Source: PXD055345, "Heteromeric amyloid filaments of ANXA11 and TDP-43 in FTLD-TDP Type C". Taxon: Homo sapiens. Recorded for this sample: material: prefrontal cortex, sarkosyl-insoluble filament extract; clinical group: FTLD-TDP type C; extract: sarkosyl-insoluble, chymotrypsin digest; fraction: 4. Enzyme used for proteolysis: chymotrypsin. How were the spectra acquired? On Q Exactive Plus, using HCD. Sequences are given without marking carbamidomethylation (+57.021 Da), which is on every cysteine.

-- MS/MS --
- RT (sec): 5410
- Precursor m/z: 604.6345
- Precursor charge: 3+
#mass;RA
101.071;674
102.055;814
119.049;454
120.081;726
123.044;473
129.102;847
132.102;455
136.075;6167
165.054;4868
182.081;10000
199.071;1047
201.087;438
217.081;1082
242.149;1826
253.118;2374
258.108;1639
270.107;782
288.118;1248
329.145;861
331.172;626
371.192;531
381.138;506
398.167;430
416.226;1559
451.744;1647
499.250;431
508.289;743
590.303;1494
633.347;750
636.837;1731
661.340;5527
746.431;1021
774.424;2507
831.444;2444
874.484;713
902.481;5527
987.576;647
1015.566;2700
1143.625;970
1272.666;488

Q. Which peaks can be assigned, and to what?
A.
182.08,y1 +Y
253.12,y2 +A
590.30,b5
661.34,b6 +A
331.17,b6^2
774.42,b7 +I
831.44,b8 +G
416.23,b8^2
902.48,b9 +A
451.74,b9^2
1015.57,b10 +L
508.29,b10^2
1143.63,b11 +Q
1272.67,b12 +E
636.84,b12^2
633.35,a6
746.43,a7
874.48,a9
987.58,a10
199.07,internal-SE-18
201.09,internal-EA
217.08,internal-SE
242.15,internal-LQ
258.11,internal-QE
270.11,internal-EAS-18
288.12,internal-EAS
329.15,internal-QEA
371.19,internal-LQE
101.07,immonium Q
102.06,immonium E
120.08,immonium F
136.08,immonium Y

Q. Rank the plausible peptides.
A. RFQSAAIGALQEASEAY 99%